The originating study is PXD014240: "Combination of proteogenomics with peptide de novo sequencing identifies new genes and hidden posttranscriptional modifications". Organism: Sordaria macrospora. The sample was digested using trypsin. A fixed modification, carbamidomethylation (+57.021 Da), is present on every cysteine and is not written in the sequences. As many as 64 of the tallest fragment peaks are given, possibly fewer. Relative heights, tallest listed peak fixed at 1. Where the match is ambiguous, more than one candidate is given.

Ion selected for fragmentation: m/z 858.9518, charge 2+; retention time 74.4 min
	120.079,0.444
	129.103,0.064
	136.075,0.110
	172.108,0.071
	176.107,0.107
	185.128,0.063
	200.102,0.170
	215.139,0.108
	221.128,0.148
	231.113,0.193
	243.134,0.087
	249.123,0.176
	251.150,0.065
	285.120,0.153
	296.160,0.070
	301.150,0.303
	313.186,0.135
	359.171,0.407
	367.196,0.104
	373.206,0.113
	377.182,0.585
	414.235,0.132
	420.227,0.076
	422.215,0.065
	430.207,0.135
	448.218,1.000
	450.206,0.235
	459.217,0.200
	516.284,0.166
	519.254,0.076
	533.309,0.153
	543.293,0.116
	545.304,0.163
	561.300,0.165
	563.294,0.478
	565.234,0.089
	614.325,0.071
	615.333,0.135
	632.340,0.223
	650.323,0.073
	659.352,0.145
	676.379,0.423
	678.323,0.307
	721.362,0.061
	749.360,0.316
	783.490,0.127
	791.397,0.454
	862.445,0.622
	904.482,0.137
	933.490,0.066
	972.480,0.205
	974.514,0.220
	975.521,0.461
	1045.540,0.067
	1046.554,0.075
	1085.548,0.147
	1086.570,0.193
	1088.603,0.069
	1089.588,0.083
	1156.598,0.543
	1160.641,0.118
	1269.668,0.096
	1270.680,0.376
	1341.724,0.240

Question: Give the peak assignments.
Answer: 545.304 -> y4 | 659.352 -> y5 | 972.480 -> y8 | 1085.548 -> y9 | 543.293 -> y9 2+ | 1156.598 -> y10 | 1269.668 -> y11 | 249.123 -> b2 | 377.182 -> b3 | 448.218 -> b4 | 561.300 -> b5 | 632.340 -> b6 | 420.227 -> y7-H2O 2+ | 231.113 -> b2-H2O | 359.171 -> b3-H2O | 430.207 -> b4-H2O | 614.325 -> b6-H2O | 221.128 -> a2 | 533.309 -> a5 | 301.150 -> int TQA | 313.186 -> int QAI | 414.235 -> int TQAI | 450.206 -> int PTNH | 563.294 -> int PTNHI | 676.379 -> int PTNHIL | 120.079 -> F immonium | 136.075 -> Y immonium

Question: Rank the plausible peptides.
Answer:
  FTQAIALDPTNHILY: high